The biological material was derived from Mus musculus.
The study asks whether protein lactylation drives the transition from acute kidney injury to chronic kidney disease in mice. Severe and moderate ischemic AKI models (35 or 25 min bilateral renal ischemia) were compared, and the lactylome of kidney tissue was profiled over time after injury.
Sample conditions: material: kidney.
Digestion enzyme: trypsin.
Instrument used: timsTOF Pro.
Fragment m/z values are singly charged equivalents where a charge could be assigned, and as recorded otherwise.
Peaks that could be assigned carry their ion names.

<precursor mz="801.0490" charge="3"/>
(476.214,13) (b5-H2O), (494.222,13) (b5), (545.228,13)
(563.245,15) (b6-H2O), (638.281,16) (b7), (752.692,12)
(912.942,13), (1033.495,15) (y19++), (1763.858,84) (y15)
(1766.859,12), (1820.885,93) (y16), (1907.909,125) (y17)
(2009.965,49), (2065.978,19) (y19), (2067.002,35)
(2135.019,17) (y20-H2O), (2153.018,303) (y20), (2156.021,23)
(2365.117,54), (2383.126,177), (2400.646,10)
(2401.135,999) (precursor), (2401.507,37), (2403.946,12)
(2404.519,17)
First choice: FTSGTSGPPK[Lactyl]MAEHSHC[Carbamidomethyl]SLGIK [about even]
Neutral mass: 2400.125 Da